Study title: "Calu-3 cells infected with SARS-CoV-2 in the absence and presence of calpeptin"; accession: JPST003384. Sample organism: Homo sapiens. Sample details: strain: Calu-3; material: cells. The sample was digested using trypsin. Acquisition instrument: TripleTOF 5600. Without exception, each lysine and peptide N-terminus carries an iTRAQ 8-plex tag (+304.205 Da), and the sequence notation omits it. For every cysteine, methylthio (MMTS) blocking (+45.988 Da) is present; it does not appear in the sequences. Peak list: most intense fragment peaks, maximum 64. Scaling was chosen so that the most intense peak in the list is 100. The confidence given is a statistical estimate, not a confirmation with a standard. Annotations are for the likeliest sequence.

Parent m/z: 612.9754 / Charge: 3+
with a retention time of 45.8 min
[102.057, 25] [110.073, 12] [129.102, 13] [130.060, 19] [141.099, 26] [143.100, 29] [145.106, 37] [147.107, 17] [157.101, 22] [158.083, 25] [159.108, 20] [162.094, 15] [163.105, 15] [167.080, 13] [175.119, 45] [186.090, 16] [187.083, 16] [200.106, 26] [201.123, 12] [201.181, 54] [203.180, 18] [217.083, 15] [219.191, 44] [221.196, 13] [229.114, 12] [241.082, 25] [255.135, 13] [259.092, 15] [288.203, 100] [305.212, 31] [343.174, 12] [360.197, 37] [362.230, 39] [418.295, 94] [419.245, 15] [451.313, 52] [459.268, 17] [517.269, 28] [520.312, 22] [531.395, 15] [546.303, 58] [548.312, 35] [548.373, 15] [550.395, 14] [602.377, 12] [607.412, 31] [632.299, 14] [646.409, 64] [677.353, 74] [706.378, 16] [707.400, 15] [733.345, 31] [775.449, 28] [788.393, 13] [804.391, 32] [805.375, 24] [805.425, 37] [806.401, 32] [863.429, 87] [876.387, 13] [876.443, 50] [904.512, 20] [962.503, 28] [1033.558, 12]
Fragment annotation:
175.119  y(1)
288.203  y(2)
305.212  whole tag
418.295  b(1)
517.269  y(4)
632.299  y(5)
646.409  b(3)
733.345  y(6)
775.449  b(4)
804.391  y(7)
Ranking:
- LLDEEEATDNDLR: 0.99
Formula: C69[13C]7H125N20[15N]O31
Calculated mass: 1835.9056 Da
Share of listed intensity explained: 26%
Backbone bonds with an ion: 9 of 12
From protein: Programmed cell death 6-interacting protein (PDCD6IP, Q8WUM4)
Order taken from the database: L2-D3, N10-D11